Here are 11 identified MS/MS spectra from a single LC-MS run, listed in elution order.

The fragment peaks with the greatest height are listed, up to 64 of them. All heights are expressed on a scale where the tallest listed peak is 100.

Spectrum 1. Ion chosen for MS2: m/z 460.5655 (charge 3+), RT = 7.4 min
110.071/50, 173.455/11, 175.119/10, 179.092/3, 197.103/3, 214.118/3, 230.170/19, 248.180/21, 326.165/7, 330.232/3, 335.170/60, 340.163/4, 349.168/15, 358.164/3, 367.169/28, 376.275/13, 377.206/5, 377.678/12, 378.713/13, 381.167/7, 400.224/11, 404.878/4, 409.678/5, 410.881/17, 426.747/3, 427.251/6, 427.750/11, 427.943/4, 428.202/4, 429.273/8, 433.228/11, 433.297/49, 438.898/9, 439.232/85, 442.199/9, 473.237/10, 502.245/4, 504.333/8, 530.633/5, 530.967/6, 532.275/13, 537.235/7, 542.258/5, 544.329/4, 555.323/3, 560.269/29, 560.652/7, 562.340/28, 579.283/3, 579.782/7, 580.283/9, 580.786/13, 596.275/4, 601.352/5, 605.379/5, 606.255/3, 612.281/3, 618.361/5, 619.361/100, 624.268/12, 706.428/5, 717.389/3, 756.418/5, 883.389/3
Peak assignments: 376.275 is y1 +K[+229.1629] | 433.297 is y2 +G | 562.340 is y3 +E | 619.361 is y4 +G | 756.418 is y5 +H | 378.713 is y5++ | 502.245 is y7++ +C[+57.0215]S | 377.206 is b1 +[+229.1629]-M[+15.9949] | 537.235 is b2 +C[+57.0215] | 624.268 is b3 +S | 381.167 is b4++ +H | 409.678 is b5++ +G | 544.329 is y3-H2O | 601.352 is y4-H2O | 473.237 is b2-CH4SO | 560.269 is b3-CH4SO | 606.255 is b3-H2O | 883.389 is b6-CH4SO | 596.275 is a3 | 439.232 is parent-CH4SO+++ | 110.071 is imm. H | 230.170 is intact tag
Sequence: [+229.1629]-M[+15.9949]C[+57.0215]SHGEGK[+229.1629] [confident]

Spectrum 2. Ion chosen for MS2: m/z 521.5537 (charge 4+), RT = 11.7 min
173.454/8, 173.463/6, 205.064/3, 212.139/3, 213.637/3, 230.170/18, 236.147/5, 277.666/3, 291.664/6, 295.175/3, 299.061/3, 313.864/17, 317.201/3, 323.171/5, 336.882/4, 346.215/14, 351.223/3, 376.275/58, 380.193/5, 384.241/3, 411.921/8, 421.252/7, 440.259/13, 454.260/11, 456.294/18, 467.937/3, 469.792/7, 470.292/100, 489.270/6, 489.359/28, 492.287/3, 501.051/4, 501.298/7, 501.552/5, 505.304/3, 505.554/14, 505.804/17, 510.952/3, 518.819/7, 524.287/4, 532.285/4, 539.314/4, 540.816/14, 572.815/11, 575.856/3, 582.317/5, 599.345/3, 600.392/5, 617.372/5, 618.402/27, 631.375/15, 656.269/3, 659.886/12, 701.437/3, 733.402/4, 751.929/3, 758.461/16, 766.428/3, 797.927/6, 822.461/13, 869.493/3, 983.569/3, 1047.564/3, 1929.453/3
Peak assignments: 376.275 is y1 +K[+229.1629] | 489.359 is y2 +I | 618.402 is y3 +E | 822.461 is y5 +GM[+15.9949] | 1047.564 is y7 +PQ | 524.287 is y7++ | 572.815 is y8++ +P | 501.298 is y9+++ +K[+229.1629] | 317.201 is b1 +[+229.1629]-S | 454.260 is b2 +H | 582.317 is b3 +Q | 291.664 is b3++ | 470.292 is b4++ +K[+229.1629] | 313.864 is b4+++ | 518.819 is b5++ +P | 346.215 is b5+++ | 631.375 is b7++ +PQ | 421.252 is b7+++ | 659.886 is b8++ +G | 440.259 is b8+++ | 733.402 is b9++ +M[+15.9949] | 489.270 is b9+++ | 797.927 is b10++ +E | 532.285 is b10+++ | 600.392 is y3-H2O | 701.437 is y4-CH4SO | 758.461 is y5-CH4SO | 983.569 is y7-CH4SO | 492.287 is y7-CH4SO++ | 540.816 is y8-CH4SO++ | 505.554 is parent-CH4SO++++ | 205.064 is internal GM[+15.9949] | 323.171 is internal PPQ | 380.193 is internal PPQG | 656.269 is internal PPQGM[+15.9949]E | 230.170 is intact tag | 505.804 is parent-CH4SO++++ iso1
Sequence: [+229.1629]-SHQK[+229.1629]PPQGM[+15.9949]EIK[+229.1629] [confident]

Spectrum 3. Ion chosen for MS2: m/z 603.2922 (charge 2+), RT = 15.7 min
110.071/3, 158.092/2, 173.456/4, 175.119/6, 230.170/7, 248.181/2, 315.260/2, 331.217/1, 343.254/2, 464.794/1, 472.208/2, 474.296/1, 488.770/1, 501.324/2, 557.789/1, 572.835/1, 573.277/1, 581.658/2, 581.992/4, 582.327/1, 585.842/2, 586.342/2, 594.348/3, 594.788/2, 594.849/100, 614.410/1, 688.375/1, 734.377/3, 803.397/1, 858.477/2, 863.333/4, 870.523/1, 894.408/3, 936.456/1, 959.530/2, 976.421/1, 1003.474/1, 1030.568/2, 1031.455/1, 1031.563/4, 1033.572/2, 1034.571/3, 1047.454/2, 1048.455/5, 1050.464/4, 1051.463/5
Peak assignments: 175.119 is y1 +R | 472.208 is y3 +C[+57.0215]H | 863.333 is y6 +MME | 343.254 is b1 +[+229.1629]-I | 474.296 is b2 +M | 734.377 is b4 +ME | 894.408 is b5 +C[+57.0215] | 158.092 is y1-NH3 | 315.260 is a1 | 110.071 is imm. H | 230.170 is intact tag
Sequence: [+229.1629]-IMMEC[+57.0215]HR [confident]

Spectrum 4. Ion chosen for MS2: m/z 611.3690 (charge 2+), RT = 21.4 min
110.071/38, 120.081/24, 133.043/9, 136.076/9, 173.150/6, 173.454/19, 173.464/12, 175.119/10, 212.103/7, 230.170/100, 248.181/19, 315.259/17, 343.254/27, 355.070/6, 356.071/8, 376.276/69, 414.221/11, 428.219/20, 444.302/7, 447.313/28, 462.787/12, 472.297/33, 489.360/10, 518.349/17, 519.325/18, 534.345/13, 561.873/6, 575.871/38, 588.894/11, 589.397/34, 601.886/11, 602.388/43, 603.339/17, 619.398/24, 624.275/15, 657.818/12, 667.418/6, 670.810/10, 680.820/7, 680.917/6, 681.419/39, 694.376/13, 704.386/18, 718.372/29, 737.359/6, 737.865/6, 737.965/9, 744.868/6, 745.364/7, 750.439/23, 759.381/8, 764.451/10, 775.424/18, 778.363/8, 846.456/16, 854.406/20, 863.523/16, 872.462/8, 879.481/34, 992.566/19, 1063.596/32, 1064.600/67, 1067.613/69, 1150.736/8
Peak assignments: 376.276 is y1 +K[+229.1629] | 447.313 is y2 +A | 518.349 is y3 +A | 619.398 is y4 +T | 750.439 is y5 +M | 879.481 is y6 +E | 343.254 is b1 +[+229.1629]-L | 472.297 is b2 +E | 603.339 is b3 +M | 704.386 is b4 +T | 775.424 is b5 +A | 846.456 is b6 +A | 315.259 is a1 | 444.302 is a2 | 230.170 is intact tag
Sequence: [+229.1629]-LEMTAAK[+229.1629] [confident]

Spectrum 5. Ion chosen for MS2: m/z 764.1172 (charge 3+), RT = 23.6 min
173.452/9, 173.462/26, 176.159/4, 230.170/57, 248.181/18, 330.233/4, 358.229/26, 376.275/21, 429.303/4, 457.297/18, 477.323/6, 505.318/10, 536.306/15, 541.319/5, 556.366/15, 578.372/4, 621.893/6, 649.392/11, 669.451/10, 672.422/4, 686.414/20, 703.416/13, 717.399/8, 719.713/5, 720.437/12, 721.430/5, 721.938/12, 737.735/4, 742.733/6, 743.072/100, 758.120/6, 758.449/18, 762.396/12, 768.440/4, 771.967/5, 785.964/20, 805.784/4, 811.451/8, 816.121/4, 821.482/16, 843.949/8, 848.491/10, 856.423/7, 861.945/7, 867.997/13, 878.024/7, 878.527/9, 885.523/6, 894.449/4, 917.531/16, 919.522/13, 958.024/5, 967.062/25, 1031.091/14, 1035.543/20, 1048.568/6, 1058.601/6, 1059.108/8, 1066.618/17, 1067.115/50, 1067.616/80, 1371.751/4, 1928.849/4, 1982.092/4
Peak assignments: 376.275 is y1 +K[+229.1629] | 536.306 is y2 +C[+57.0215] | 649.392 is y3 +L | 848.491 is y5 +QA | 919.522 is y6 +A | 1048.568 is y7 +E | 703.416 is y8++ +K[+229.1629] | 811.451 is y10++ +SE | 867.997 is y11++ +L | 917.531 is y12++ +V | 967.062 is y13++ +V | 358.229 is b1 +[+229.1629]-Q | 457.297 is b2 +V | 556.366 is b3 +V | 669.451 is b4 +L | 885.523 is b6 +SE | 621.893 is b7++ +K[+229.1629] | 686.414 is b8++ +E | 721.938 is b9++ +A | 785.964 is b10++ +Q | 821.482 is b11++ +A | 878.024 is b12++ +L | 330.233 is a1 | 429.303 is a2 | 758.120 is parent-H2O+++ | 758.449 is parent-NH3+++ | 230.170 is intact tag | 878.527 is b12++ iso1
Sequence: [+229.1629]-QVVLSEK[+229.1629]EAQALC[+57.0215]K[+229.1629] [confident]

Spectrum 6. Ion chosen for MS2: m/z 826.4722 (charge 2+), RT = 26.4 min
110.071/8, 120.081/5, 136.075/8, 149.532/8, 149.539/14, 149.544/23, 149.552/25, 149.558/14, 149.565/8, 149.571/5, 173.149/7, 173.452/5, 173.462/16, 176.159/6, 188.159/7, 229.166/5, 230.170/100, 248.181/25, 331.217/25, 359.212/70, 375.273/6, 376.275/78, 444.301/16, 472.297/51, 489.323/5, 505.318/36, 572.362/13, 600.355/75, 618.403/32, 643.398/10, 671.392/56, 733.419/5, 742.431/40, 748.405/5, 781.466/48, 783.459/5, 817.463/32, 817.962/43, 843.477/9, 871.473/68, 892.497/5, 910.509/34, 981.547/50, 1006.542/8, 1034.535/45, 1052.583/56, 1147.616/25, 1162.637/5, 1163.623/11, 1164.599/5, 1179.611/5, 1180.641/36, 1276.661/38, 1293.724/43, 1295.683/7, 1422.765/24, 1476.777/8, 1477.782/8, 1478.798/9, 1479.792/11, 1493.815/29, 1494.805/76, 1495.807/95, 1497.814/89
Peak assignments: 376.275 is y1 +K[+229.1629] | 505.318 is y2 +E | 618.403 is y3 +L | 781.466 is y4 +Y | 910.509 is y5 +E | 981.547 is y6 +A | 1052.583 is y7 +A | 1180.641 is y8 +Q | 1293.724 is y9 +L | 359.212 is b1 +[+229.1629]-E | 472.297 is b2 +L | 600.355 is b3 +Q | 671.392 is b4 +A | 742.431 is b5 +A | 871.473 is b6 +E | 1034.535 is b7 +Y | 1147.616 is b8 +L | 1276.661 is b9 +E | 892.497 is y5-H2O | 1162.637 is y8-H2O | 1163.623 is y8-NH3 | 331.217 is a1 | 444.301 is a2 | 572.362 is a3 | 643.398 is a4 | 843.477 is a6 | 1006.542 is a7 | 817.463 is parent-H2O++ | 817.962 is parent-NH3++ | 136.075 is imm. Y | 230.170 is intact tag
Sequence: [+229.1629]-ELQAAEYLEK[+229.1629] [confident]

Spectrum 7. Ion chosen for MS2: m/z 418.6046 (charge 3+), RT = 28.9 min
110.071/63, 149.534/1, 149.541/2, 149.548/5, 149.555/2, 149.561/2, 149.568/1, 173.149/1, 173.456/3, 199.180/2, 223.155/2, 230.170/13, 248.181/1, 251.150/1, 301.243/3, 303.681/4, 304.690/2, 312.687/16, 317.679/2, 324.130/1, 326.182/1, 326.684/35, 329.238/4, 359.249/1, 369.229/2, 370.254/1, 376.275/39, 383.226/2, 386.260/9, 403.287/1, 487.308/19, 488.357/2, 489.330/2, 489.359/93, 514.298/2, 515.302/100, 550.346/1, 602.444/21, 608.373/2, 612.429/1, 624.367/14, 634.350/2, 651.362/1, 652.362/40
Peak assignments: 376.275 is y1 +K[+229.1629] | 489.359 is y2 +L | 602.444 is y3 +I | 370.254 is y4++ +H | 329.238 is b1 +[+229.1629]-V | 386.260 is b2 +G | 515.302 is b3 +E | 652.362 is b4 +H | 326.684 is b4++ | 383.226 is b5++ +I | 359.249 is y1-NH3 | 634.350 is b4-H2O | 317.679 is b4-H2O++ | 301.243 is a1 | 487.308 is a3 | 624.367 is a4 | 223.155 is internal HI-CO | 251.150 is internal HI | 324.130 is internal GEH | 110.071 is imm. H | 230.170 is intact tag
Sequence: [+229.1629]-VGEHILK[+229.1629] [confident]

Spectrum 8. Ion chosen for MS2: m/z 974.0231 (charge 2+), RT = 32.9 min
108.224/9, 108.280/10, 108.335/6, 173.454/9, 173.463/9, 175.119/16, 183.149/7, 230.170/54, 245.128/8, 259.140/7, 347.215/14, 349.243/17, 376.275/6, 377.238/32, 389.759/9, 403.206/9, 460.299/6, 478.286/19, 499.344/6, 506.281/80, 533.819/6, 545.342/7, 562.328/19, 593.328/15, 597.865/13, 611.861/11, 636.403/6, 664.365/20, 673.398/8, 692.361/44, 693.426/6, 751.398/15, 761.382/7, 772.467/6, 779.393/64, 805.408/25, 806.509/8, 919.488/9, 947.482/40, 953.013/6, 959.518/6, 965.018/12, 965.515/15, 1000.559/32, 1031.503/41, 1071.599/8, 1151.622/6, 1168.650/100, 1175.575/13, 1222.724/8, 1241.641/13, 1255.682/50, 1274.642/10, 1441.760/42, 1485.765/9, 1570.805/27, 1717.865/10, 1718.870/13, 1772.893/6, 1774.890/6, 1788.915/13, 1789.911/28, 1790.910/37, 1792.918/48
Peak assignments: 175.119 is y1 +R | 545.342 is y5 | 673.398 is y6 +Q | 772.467 is y7 +V | 1000.559 is y9 +PM | 1071.599 is y10 +A | 1168.650 is y11 +P | 1255.682 is y12 +S | 1441.760 is y13 +W | 1570.805 is y14 +E | 377.238 is b1 +[+229.1629]-F | 506.281 is b2 +E | 692.361 is b3 +W | 779.393 is b4 +S | 947.482 is b6 +PA | 1175.575 is b8 +PM | 1274.642 is b9 +V | 259.140 is y2-NH3 | 1151.622 is y11-NH3 | 761.382 is b4-H2O | 349.243 is a1 | 478.286 is a2 | 664.365 is a3 | 751.398 is a4 | 919.488 is a6 | 965.018 is parent-H2O++ | 965.515 is parent-NH3++ | 230.170 is intact tag
Sequence: [+229.1629]-FEWSPAPMVQGVITR [confident]

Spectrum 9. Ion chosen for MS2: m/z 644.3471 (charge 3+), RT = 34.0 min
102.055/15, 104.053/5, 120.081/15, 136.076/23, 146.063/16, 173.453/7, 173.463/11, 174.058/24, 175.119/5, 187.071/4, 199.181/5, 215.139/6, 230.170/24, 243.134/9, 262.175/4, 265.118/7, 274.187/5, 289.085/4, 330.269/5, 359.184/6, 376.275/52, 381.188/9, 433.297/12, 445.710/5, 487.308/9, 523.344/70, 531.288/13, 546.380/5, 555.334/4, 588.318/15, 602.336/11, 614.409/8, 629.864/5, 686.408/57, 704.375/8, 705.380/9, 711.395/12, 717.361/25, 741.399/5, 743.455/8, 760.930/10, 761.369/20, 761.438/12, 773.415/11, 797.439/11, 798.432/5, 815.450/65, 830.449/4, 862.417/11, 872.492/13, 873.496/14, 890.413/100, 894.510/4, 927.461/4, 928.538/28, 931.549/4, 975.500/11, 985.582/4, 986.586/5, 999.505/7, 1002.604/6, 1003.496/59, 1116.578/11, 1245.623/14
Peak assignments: 376.275 is y1 +K[+229.1629] | 523.344 is y2 +F | 262.175 is y2++ | 686.408 is y3 +Y | 815.450 is y4 +E | 928.538 is y5 +I | 174.058 is b1 +[+42.0106]-M | 289.085 is b2 +D | 761.369 is b4 +DK[+229.1629] | 381.188 is b4++ | 890.413 is b5 +E | 445.710 is b5++ | 1003.496 is b6 +L | 1116.578 is b7 +I | 1245.623 is b8 +E | 797.439 is y4-H2O | 146.063 is a1 | 862.417 is a5 | 975.500 is a6 | 215.139 is internal EL-CO | 243.134 is internal EL | 487.308 is internal K[+229.1629]E | 588.318 is internal DDK[+229.1629] | 602.336 is internal DK[+229.1629]E | 717.361 is internal DDK[+229.1629]E | 102.055 is imm. E | 104.053 is imm. M | 120.081 is imm. F | 136.076 is imm. Y | 230.170 is intact tag
Sequence: [+42.0106]-MDDK[+229.1629]ELIEYFK[+229.1629] [confident]
Probably mixed in: [+229.1629]-EPVGEGEALLGMDLLR, 3+, precursor 643.35. Ions: 175.119 is y1 | 555.334 is b3 | 704.375 is y6 | 741.399 is b5 | 927.461 is b7

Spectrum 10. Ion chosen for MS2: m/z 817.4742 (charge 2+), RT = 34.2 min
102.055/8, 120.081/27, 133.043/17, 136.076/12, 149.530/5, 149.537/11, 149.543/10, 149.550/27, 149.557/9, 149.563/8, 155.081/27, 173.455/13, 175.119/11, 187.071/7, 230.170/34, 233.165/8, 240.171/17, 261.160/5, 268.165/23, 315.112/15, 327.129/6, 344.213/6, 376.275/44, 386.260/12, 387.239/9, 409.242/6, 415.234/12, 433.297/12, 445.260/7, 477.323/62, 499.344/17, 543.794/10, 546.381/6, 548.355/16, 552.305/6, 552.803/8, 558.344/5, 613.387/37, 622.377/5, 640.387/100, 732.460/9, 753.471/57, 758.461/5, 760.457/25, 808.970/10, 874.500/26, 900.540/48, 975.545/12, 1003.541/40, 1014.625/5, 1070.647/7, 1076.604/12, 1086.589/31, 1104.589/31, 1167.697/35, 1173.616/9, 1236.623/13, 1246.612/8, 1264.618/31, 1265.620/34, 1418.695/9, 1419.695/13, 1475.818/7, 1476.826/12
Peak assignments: 175.119 is y1 +R | 548.355 is y4 +FII | 1076.604 is y9 | 344.213 is b1 +[+229.1629]-N | 445.260 is b2 +T | 558.344 is b3 +L | 758.461 is b5 +SL | 1086.589 is b8 +VND | 808.970 is parent-NH3++ | 120.081 is imm. F | 230.170 is intact tag
Sequence: [+229.1629]-NTLSLVNDFIIR [probable]

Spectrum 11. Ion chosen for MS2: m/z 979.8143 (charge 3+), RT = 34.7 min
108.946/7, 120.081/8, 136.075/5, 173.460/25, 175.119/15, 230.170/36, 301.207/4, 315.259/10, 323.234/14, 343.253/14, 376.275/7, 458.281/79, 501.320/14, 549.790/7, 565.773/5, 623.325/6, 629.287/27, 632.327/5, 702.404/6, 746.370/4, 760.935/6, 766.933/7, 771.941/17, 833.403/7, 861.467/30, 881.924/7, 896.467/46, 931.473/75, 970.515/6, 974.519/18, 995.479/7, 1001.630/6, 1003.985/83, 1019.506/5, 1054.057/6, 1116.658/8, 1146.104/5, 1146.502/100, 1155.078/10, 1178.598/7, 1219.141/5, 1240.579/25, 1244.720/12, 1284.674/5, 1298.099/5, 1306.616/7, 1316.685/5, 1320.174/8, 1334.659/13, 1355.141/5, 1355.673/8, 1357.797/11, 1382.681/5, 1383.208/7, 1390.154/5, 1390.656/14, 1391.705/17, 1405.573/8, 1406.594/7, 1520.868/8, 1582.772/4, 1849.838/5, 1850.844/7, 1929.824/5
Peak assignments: 175.119 is y1 +R | 629.287 is y4 +C[+57.0215]FF | 1146.502 is y9 | 1405.573 is y12 +GSD | 881.924 is y13++ +K[+229.1629] | 1003.985 is y15++ +PF | 1240.579 is y20++ | 1298.099 is y21++ +D | 343.253 is b1 +[+229.1629]-I | 458.281 is b2 +D | 702.404 is b4 +PF | 931.473 is b7 +GGD | 766.933 is b10++ +PFK[+229.1629] | 896.467 is b13++ +GSD | 1054.057 is b16++ +PFA | 1155.078 is b18++ +SD | 995.479 is y15-NH3++ | 315.259 is a1 | 861.467 is internal PFK[+229.1629]GSD | 120.081 is imm. F | 230.170 is intact tag
Sequence: [+229.1629]-IDPFGGDPFK[+229.1629]GSDPFASDC[+57.0215]FFR [probable]
Probably mixed in: [+229.1629]-AAMENSVSEASLYLQDQLDK[+229.1629]LR, 3+, precursor 980.52. Ions: 632.327 is b4 | 746.370 is b5 | 833.403 is b6 | 1001.630 is y6 | 1019.506 is b8 | 1116.658 is y7 | 1244.720 is y8 | 1306.616 is b11 | 1357.797 is y9 | 1520.868 is y10

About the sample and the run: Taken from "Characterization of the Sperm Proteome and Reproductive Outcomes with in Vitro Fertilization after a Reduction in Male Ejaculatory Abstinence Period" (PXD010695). The biological source of the sample is Homo sapiens. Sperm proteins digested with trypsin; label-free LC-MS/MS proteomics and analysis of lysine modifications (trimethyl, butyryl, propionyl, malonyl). Protease: trypsin. MS/MS on Orbitrap Fusion, fragmentation by HCD.